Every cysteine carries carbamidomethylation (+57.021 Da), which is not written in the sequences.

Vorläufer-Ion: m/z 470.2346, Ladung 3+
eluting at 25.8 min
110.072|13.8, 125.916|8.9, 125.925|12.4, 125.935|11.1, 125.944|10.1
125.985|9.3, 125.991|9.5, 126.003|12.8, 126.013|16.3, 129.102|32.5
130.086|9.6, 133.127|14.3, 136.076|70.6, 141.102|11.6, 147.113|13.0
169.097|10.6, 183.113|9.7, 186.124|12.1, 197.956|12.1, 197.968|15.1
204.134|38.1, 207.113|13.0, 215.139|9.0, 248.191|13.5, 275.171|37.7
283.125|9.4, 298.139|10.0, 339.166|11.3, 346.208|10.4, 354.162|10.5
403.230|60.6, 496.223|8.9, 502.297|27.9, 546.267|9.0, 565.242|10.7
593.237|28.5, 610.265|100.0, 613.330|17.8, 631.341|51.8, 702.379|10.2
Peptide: M[Oxidation]KGYNPAEVGAAGK
Confidence: almost certain
Chemical formula: C60H97N17O20S | Calculated monoisotopic mass: 1407.6816 Da | Share of listed intensity explained: 72% | Bonds covered: 10 of 13 | Source protein: Translation initiation factor eIF2B subunit epsilon (EIF2B5, Q13144) | Position in protein: 480-493 | Species: Homo sapiens | Stretches of unproven order: M1-Y4
Fragment matches:
m/z 147.113: y1
m/z 204.134: y2
m/z 275.171: y3
m/z 346.208: y4
m/z 403.230: y5
m/z 502.297: y6
m/z 631.341: y7
m/z 702.379: y8
m/z 496.223: b4
m/z 610.265: b5
m/z 354.162: b6(2+)
m/z 129.102: y1-H2O
m/z 130.086: y1-NH3
m/z 186.124: y2-H2O
m/z 613.330: y7-H2O
m/z 546.267: b5-CH4SO
m/z 593.237: b5-NH3
m/z 141.102: int PA-CO
m/z 169.097: int PA
m/z 298.139: int PAE
m/z 136.076: imm(Y)

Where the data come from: The sample derives from Homo sapiens. Burkitt lymphoma cell lysates digested; whole proteome and phosphotyrosine-enriched peptides analysed by LC-MS/MS on a Q Exactive. Experimental condition: strain: DG75; material: Burkitt lymphoma cells; extract: phosphotyrosine enrichment; method: Q Exactive LC-MS/MS. Proteins were cut into peptides with trypsin. MS/MS fragmentation: HCD.